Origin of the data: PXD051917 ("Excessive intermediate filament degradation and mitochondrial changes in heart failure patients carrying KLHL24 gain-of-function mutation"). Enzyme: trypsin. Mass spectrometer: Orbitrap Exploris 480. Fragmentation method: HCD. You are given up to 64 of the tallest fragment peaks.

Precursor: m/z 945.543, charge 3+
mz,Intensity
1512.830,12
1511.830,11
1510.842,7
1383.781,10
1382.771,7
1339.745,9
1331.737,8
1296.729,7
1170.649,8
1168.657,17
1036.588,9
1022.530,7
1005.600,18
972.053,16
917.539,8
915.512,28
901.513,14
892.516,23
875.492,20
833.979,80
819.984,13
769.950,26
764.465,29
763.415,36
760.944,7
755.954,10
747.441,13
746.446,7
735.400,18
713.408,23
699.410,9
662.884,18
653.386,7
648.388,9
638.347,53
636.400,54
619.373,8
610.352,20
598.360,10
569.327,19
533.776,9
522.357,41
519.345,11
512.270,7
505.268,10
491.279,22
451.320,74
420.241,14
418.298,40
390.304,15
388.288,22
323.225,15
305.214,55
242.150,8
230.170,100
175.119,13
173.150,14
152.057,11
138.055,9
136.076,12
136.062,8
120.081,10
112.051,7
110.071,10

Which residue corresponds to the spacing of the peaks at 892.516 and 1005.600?
The step is 113.084; leucine or isoleucine (L/I) has residue mass 113.084 and matches it.

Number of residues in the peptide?
16 amino acid residues.

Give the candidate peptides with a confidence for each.
[TMTpro]-LTEDK[TMTpro]ETLQYLQQNAK[TMTpro]
How sure: 0.99
Runners-up: n/a

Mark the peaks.
833.98: b9 2+
451.32: y1
305.21: intact tag
636.40: y3
522.36: y2
418.30: b1
763.42: b4
764.47: y4
915.51: b10 2+
769.95: b8 2+
892.52: y5
713.41: b7 2+
875.49: y5-NH3
1005.60: y6
662.88: b6 2+
1168.66: y7
972.05: b11 2+
390.30: a1
136.08: immonium Y
519.35: b2
598.36: b5 2+
648.39: b3
619.37: y3-NH3
242.15: internal LQ
746.45: y4-H2O
760.94: b8-H2O 2+
1510.84: y10
1296.73: y8

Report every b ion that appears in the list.
b1, b2, b3, b4, b5, b6, b7, b8, b9, b10 and b11.

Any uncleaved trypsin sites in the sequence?
Number missed: 1, directly after K5.

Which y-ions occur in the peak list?
y1, y2, y3, y4, y5, y6, y7, y8 and y10.